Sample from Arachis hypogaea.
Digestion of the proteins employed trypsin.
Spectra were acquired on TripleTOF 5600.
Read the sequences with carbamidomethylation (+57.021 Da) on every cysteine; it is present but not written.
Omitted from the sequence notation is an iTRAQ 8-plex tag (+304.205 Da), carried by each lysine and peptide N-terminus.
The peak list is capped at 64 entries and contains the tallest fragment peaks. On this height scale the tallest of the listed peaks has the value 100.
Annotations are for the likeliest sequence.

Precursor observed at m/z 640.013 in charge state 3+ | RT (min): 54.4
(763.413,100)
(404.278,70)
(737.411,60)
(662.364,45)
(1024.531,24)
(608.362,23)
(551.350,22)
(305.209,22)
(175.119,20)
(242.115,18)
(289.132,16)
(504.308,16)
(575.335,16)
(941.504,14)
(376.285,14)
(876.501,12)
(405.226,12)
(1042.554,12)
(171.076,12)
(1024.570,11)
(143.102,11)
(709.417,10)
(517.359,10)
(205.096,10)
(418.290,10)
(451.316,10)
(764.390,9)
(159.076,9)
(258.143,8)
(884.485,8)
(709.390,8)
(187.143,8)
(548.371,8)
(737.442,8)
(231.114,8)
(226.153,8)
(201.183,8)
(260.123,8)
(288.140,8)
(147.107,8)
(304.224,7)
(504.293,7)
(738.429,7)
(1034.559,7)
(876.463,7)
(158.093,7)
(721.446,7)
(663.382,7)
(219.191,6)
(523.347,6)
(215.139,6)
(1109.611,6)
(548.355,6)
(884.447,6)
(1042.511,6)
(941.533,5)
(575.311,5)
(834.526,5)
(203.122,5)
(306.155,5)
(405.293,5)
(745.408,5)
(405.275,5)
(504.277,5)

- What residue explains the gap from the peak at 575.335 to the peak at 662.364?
  They sit 87.029 apart, and that matches serine (S) (residue mass 87.032).

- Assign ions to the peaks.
  175.119: y1
306.155: y2
405.226: y3
203.122: y3 2+
504.293: y4
575.335: y5
662.364: y6
763.413: y7
876.501: y8
1034.559: y10
404.278: b1
551.350: b2
608.362: b3
737.411: b4
884.485: b5
941.504: b6
1042.554: b7
158.093: y1-NH3
289.132: y2-NH3
745.408: y7-H2O
1024.531: b7-H2O
376.285: a1
523.347: a2
709.417: a4
159.076: int(GT)
187.143: int(TI-CO)
205.096: int(FG)
215.139: int(TI)
242.115: int(TSA-H2O)
258.143: int(SAV)
260.123: int(TSA)

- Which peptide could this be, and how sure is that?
  #1 VFGEFGTITSAVVMR [0.99]

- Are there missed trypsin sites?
  Zero.

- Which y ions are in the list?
  y1, y2, y3, y4, y5, y6, y7, y8 and y10.

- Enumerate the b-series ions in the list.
  b1, b2, b3, b4, b5, b6 and b7.

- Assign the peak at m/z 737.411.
  m/z 737.411 corresponds to b4, i.e. the first 4 residues (VFGE), charge 1+.